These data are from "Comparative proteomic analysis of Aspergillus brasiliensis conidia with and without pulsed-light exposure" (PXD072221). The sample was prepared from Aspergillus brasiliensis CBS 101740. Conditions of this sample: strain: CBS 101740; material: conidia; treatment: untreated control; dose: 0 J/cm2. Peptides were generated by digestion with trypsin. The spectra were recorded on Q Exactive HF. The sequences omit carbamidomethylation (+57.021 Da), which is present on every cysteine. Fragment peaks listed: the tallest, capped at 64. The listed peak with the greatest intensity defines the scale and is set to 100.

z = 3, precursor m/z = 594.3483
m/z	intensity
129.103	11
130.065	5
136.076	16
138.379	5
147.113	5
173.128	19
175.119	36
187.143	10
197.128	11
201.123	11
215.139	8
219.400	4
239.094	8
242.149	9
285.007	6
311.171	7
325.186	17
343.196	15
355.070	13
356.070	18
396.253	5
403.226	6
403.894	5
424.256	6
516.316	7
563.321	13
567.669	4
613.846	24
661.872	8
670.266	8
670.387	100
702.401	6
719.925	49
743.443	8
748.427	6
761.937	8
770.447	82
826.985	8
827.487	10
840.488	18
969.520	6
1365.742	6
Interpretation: GAITVITREPNLIIDR 99%
Modifications: none; Calculated monoisotopic mass: 1780.0207 Da; Cleavages seen: 12 of 15; From protein: Rieske domain-containing protein (ASPBRDRAFT_200894, A0A1L9U4J5); Order not fixed by the main ion series: G1-A2, N11-L12, I14-D15
Peak labels: y1+ (175.119), y3+ (403.226), y4+ (516.316), y6+ (743.443), y7+ (840.488), y8+ (969.520), y9++ (563.321), y10++ (613.846), y11++ (670.387), y12++ (719.925), y13++ (770.447), y14++ (826.985), b3+ (242.149), b4+ (343.196), y11-NH3++ (661.872), y13-NH3++ (761.937), b4-H2O+ (325.186), b5-H2O+ (424.256), int. TV-CO (173.128), int. IT-CO (187.143), int. IT-H2O (197.128), int. TV (201.123), int. IT (215.139), y14++ iso1 (827.487)